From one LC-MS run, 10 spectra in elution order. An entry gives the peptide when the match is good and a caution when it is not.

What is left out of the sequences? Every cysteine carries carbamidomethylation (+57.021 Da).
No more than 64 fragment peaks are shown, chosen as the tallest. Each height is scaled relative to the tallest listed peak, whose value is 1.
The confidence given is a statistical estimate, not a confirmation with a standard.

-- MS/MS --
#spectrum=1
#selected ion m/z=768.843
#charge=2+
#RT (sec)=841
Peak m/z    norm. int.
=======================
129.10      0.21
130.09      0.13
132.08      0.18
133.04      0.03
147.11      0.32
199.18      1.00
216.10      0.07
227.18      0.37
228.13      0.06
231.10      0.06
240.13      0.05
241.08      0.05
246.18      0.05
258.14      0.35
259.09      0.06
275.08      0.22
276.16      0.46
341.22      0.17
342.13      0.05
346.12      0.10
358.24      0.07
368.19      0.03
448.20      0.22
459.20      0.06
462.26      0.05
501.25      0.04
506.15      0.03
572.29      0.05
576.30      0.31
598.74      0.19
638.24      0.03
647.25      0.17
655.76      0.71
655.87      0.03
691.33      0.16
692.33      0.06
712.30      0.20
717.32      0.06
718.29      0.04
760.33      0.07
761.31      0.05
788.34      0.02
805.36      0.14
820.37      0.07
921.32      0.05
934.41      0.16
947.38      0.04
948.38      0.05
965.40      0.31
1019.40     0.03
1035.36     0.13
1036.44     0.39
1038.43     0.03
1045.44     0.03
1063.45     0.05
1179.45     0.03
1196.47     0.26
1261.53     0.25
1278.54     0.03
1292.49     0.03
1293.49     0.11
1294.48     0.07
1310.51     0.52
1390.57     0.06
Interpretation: LINCACNDKGDEK
Confidence: 0.99
Bonds covered: 10 of 12
Measured neutral mass: 1535.671 Da
Peak identities: {"129.10": "y1-18", "130.09": "y1-17", "133.04": "imm C(cam)", "147.11": "y1", "199.18": "a2", "227.18": "b2", "228.13": "internal-IN", "258.14": "y2-18", "275.08": "internal-NC", "276.16": "y2", "341.22": "b3", "346.12": "internal-NCA", "448.20": "y4", "459.20": "internal-INCA", "501.25": "b4", "506.15": "internal-NCAC", "572.29": "b5", "576.30": "y5", "598.74": "y10^2+", "647.25": "y11-17^2+", "655.76": "y11^2+", "712.30": "y12^2+", "760.33": "p-17^2+", "788.34": "y7-17", "805.36": "y7", "947.38": "y8-18", "948.38": "y8-17", "965.40": "y8", "1019.40": "y9-17", "1036.44": "y9", "1179.45": "y10-17", "1196.47": "y10", "1261.53": "b11", "1292.49": "y11-18", "1293.49": "y11-17", "1310.51": "y11", "1390.57": "b12"}

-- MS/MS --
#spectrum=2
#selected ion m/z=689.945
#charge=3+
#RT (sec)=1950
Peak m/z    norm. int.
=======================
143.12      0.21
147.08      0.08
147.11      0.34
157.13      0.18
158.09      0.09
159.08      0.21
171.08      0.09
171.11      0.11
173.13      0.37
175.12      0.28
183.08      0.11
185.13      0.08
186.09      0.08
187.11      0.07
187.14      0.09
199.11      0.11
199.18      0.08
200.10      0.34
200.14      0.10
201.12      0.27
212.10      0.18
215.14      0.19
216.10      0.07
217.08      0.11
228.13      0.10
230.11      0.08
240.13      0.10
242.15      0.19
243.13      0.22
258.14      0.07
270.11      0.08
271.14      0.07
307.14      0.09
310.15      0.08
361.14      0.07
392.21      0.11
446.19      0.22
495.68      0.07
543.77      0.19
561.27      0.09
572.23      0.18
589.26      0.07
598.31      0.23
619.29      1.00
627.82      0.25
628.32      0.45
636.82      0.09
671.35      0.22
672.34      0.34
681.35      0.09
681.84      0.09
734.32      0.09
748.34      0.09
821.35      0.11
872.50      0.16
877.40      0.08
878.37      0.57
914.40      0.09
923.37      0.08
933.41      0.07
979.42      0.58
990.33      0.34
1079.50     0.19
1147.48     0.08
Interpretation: AQAGDECEEVTGSDPNTCK
Confidence: 0.99
Bonds covered: 10 of 18
Measured neutral mass: 2066.813 Da
Peak identities: {"147.11": "y1", "183.08": "b2-17", "200.10": "b2", "240.13": "internal-VTG-18", "258.14": "internal-VTG", "271.14": "b3", "307.14": "y2", "310.15": "y5^2+", "361.14": "internal-TGSD", "572.23": "b6", "619.29": "y5", "734.32": "y6", "821.35": "y7", "878.37": "y8", "979.42": "y9"}

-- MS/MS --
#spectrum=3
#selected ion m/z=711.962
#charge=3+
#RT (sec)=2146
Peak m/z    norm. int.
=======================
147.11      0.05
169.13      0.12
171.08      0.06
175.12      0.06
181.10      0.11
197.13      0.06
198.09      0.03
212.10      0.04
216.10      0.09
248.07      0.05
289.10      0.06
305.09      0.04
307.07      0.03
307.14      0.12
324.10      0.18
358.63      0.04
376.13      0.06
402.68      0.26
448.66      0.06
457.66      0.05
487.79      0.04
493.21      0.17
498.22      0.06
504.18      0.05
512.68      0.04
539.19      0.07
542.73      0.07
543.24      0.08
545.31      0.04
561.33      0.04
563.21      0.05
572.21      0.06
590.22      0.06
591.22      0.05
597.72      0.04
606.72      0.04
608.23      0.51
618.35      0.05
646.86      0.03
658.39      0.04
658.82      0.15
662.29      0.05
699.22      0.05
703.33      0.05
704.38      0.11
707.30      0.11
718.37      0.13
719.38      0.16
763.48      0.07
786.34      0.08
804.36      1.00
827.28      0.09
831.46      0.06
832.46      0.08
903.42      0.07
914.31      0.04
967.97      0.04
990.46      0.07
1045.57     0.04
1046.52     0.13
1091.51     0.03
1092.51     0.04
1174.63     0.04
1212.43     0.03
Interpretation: YCSQCQSQTSVPVN(deam)GECK as its M+1 isotope
Confidence: 0.90
Bonds covered: 14 of 17
Measured neutral mass: 2132.864 Da (M+1 peak)
Peak identities: {"147.11": "y1", "169.13": "internal-VP-28", "197.13": "internal-VP", "198.09": "internal-SQ-18", "216.10": "internal-SQ", "248.07": "internal-CS", "289.10": "internal-QC", "307.14": "y2", "324.10": "b2", "376.13": "internal-CSQ", "402.68": "y7^2+", "493.21": "y4", "498.22": "internal-PVN(deam)GE", "539.19": "b4", "590.22": "y5-18", "608.23": "y5", "699.22": "b5", "707.30": "y6", "786.34": "y7-18", "804.36": "y7", "827.28": "b6", "903.42": "y8", "914.31": "b7", "990.46": "y9", "1091.51": "y10", "1092.51": "y10 iso1"}

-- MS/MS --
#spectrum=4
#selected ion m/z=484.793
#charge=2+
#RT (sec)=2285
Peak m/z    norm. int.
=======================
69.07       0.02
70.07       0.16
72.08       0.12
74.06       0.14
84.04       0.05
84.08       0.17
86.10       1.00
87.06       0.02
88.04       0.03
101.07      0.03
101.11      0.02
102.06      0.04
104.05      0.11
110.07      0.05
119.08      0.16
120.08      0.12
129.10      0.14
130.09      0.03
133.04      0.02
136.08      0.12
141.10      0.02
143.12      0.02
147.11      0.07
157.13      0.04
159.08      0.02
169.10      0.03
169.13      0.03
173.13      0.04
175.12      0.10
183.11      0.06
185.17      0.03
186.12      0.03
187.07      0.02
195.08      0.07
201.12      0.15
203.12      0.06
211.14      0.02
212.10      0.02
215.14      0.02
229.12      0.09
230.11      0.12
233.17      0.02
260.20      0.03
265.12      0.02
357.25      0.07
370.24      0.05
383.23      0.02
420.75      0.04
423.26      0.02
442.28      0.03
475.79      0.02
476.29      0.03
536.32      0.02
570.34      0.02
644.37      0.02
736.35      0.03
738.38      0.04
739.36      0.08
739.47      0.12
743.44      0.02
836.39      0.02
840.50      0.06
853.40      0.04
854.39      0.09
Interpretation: TQPALTPLK
Confidence: 0.40
Measured neutral mass: 967.571 Da
Peak identities: {"70.07": "imm P", "74.06": "a1", "84.04": "imm Q-17", "84.08": "imm K-17", "86.10": "imm L/I", "101.07": "imm Q", "101.11": "imm K", "129.10": "y1-18", "130.09": "y1-17", "141.10": "internal-PA-28", "147.11": "y1", "169.10": "internal-PA", "211.14": "internal-PL", "212.10": "b2-18", "215.14": "internal-LT", "230.11": "b2", "260.20": "y2", "357.25": "y3", "370.24": "y7^2+", "383.23": "internal-PALT", "475.79": "p-18^2+", "739.47": "y7"}

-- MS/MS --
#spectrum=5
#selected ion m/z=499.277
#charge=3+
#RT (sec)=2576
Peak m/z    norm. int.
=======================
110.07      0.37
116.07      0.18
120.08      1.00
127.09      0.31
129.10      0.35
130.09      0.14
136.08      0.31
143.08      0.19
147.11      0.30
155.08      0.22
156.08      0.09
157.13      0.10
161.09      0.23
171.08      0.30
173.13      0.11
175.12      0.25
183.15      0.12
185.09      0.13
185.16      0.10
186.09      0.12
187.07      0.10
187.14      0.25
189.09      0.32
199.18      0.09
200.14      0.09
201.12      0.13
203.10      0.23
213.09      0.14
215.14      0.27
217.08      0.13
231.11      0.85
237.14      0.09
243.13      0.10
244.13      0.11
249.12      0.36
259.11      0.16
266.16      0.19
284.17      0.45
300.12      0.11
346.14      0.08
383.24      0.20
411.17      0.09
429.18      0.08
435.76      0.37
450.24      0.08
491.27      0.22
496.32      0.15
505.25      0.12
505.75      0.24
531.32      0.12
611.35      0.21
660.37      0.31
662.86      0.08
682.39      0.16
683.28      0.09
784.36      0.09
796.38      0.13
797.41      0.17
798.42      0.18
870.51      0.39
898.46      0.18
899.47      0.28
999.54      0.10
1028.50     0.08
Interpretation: GPQTIEPIEEVKR
Confidence: 0.99
Bonds covered: 6 of 12
Measured neutral mass: 1494.809 Da
Peak identities: {"127.09": "a2", "155.08": "b2", "175.12": "y1", "435.76": "y7^2+", "491.27": "y8-18^2+", "531.32": "y4", "660.37": "y5", "662.86": "y11-17^2+", "870.51": "y7", "999.54": "y8"}

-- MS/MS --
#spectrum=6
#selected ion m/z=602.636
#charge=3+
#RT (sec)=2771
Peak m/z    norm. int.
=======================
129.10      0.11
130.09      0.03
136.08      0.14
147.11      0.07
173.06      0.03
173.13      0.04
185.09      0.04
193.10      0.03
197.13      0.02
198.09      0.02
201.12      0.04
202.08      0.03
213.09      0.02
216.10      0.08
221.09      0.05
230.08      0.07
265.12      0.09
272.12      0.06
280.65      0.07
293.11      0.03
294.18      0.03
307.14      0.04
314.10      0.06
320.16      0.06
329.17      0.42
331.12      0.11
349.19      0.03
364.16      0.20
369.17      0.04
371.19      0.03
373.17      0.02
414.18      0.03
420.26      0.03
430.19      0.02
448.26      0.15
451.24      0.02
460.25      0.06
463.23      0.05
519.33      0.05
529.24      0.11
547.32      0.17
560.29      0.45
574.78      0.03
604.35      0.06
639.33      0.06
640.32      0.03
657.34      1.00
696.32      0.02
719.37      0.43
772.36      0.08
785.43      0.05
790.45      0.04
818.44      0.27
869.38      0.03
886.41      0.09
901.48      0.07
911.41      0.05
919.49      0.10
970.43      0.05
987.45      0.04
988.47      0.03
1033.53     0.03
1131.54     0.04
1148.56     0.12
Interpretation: KGYVVGDVTNDPPVGCK as its M+1 isotope
Confidence: 0.99
Bonds covered: 14 of 16
Measured neutral mass: 1804.886 Da (M+1 peak)
Peak identities: {"129.10": "y1-18", "130.09": "y1-17", "136.08": "imm Y", "147.11": "y1", "173.06": "internal-GD", "173.13": "internal-VT-28", "185.09": "internal-DP-28", "193.10": "internal-GY-28", "197.13": "internal-PV", "198.09": "internal-TN-18", "201.12": "internal-VT", "202.08": "internal-ND-28", "213.09": "internal-DP", "216.10": "internal-TN", "221.09": "internal-GY", "230.08": "internal-ND", "272.12": "internal-VGD", "280.65": "y5^2+", "294.18": "internal-PPV", "307.14": "y2", "320.16": "internal-GYV", "329.17": "y6^2+", "331.12": "internal-TND", "349.19": "b3", "364.16": "y3", "371.19": "internal-VVGD", "373.17": "internal-GDVT", "414.18": "internal-PVGC", "420.26": "a4", "430.19": "internal-DVTN", "448.26": "b4", "451.24": "b9-18^2+", "460.25": "b9^2+", "463.23": "y4", "519.33": "a5", "547.32": "b5", "560.29": "y5", "574.78": "b11^2+", "604.35": "b6", "657.34": "y6", "719.37": "b7", "772.36": "y7", "790.45": "a8", "818.44": "b8", "869.38": "y8-17", "886.41": "y8", "901.48": "b9-18", "919.49": "b9", "970.43": "y9-17", "987.45": "y9", "1033.53": "b10", "1131.54": "b11-17", "1148.56": "b11"}

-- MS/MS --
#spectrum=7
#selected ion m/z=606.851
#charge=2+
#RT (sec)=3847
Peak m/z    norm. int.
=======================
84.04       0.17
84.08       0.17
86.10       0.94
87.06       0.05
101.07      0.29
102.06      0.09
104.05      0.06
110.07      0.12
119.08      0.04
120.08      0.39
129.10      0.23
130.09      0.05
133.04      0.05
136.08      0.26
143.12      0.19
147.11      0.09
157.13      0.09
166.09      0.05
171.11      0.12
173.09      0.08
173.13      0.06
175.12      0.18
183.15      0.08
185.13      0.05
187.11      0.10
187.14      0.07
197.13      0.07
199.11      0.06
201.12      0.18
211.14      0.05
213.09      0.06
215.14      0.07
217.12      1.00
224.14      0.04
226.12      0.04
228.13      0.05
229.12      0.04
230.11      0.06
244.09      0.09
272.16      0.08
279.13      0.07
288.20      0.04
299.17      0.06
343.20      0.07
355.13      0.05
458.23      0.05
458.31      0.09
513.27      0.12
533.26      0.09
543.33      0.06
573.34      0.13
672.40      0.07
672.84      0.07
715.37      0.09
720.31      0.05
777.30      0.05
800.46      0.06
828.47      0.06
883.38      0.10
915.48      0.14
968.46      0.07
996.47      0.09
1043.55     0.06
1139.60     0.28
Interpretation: TAVLLGDIPASR
Confidence: 0.75
Measured neutral mass: 1211.687 Da
Peak identities: {"86.10": "imm L/I", "173.09": "b2", "175.12": "y1", "272.16": "b3", "543.33": "y5", "715.37": "y7", "828.47": "y8"}

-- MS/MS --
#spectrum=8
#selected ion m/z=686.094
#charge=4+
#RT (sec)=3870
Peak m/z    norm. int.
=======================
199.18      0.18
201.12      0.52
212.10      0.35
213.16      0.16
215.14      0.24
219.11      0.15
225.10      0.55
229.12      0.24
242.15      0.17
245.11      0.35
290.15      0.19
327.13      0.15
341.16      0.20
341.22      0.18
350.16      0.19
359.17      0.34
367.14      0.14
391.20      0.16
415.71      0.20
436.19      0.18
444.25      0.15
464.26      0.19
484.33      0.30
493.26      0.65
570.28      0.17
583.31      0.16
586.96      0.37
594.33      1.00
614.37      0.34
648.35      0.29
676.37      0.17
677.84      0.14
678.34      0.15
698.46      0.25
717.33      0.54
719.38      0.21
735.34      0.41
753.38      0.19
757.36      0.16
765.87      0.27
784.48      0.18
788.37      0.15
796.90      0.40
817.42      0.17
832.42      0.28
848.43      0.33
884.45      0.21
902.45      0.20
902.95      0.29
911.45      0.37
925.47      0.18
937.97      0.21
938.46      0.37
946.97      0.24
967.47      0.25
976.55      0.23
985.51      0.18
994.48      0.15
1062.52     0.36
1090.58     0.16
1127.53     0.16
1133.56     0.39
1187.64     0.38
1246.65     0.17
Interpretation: SHPNPTTLAGTASSTALAHDNLYSSVK as its M+1 isotope
Confidence: 0.99
Bonds covered: 13 of 26
Measured neutral mass: 2740.347 Da (M+1 peak)
Peak identities: {"225.10": "b2", "242.15": "internal-LAG", "359.17": "b7-18^2+", "367.14": "internal-HDN", "391.20": "internal-NLY", "415.71": "b8-18^2+", "436.19": "b4", "583.31": "y5", "717.33": "b7-18", "735.34": "b7", "753.38": "y14^2+", "796.90": "y15^2+", "832.42": "y16^2+", "848.43": "b8", "902.95": "y18-17^2+", "911.45": "y18^2+", "925.47": "y8", "937.97": "y19-18^2+", "938.46": "y19-17^2+", "946.97": "y19^2+", "1062.52": "y9", "1133.56": "y10", "1246.65": "y11"}

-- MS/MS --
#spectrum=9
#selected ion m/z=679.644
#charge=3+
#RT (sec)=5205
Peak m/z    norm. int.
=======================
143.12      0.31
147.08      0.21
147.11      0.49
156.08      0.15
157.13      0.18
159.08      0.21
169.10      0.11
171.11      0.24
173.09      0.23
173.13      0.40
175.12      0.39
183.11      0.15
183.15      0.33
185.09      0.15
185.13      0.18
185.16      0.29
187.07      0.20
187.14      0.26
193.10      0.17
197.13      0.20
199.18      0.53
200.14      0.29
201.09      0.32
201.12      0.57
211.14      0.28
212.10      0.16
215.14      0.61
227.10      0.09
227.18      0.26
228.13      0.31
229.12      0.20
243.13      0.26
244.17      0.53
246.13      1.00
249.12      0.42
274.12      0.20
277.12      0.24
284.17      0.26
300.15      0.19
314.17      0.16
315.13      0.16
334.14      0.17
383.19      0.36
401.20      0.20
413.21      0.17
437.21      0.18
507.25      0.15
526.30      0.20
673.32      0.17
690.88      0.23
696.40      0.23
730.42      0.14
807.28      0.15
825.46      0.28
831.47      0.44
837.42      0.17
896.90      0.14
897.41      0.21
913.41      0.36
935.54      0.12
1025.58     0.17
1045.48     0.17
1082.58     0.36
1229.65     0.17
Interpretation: CIDGSNCFGSIEAVLEHK as its M+1 isotope
Confidence: 0.95
Bonds covered: 8 of 17
Measured neutral mass: 2035.910 Da (M+1 peak)
Peak identities: {"147.11": "y1", "246.13": "a2", "274.12": "b2", "284.17": "y2", "300.15": "internal-EAV", "314.17": "internal-IEA", "401.20": "internal-SIEA", "413.21": "y3", "526.30": "y4", "696.40": "y6", "807.28": "b7", "1082.58": "y10", "1229.65": "y11"}

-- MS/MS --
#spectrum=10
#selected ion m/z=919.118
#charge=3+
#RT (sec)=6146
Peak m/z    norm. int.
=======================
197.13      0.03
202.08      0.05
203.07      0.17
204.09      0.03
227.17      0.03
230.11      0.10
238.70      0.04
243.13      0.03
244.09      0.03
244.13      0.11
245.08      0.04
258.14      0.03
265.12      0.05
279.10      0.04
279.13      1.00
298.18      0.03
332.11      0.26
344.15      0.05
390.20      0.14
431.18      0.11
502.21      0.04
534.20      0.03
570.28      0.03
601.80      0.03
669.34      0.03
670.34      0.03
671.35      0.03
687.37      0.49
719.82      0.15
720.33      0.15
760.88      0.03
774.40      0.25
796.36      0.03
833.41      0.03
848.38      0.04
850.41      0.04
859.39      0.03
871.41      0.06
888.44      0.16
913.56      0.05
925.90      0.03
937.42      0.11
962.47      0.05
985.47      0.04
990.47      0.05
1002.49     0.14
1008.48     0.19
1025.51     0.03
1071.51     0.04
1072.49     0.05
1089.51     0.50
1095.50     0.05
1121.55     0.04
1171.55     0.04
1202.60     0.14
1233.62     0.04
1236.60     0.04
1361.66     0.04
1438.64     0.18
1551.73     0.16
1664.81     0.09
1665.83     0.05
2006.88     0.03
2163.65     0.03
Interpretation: SDEVASLQHQLDDLLSNNSPSLNEK as its M+2 isotope
Confidence: 0.99
Bonds covered: 14 of 24
Measured neutral mass: 2754.332 Da (M+2 peak)
Peak identities: {"202.08": "internal-SN", "203.07": "b2", "227.17": "internal-LL", "244.09": "internal-NE", "245.08": "internal-DE", "258.14": "y2-18", "298.18": "internal-PSL", "332.11": "b3", "344.15": "internal-DEV", "390.20": "y3", "431.18": "b4", "502.21": "b5", "601.80": "y11^2+", "670.34": "y6-17", "687.37": "y6", "719.82": "b13^2+", "720.33": "b13^2+ iso1", "774.40": "y7", "871.41": "y8-17", "888.44": "y8", "962.47": "y17^2+", "985.47": "y9-17", "990.47": "b18^2+", "1002.49": "y9", "1071.51": "y10-18", "1072.49": "y10-17", "1089.51": "y10", "1095.50": "b10", "1202.60": "y11", "1438.64": "b13", "1551.73": "b14", "1664.81": "b15"}

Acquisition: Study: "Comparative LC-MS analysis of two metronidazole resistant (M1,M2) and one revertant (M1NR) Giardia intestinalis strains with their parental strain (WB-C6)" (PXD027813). Origin (species): Giardia lamblia ATCC 50803. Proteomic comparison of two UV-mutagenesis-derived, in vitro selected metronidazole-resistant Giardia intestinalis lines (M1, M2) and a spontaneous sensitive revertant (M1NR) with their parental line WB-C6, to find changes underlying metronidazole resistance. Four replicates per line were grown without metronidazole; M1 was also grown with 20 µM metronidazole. Trophozoites grown to 80% confluence in TYI-S-33, PBS-washed pellets lysed in octyl glucopyranoside/6 M urea, reduced, alkylated, on-filter trypsin digest; label-free 150 min C18 reversed-phase gradient on Q Exactive Plus Orbitrap. Sample conditions: material: trophozoite cells; medium: TYI-S-33; strain: WB-C6; genotype: parental, metronidazole sensitive. The sample was digested using trypsin. Instrument used: Q Exactive Plus. Fragmentation used: HCD.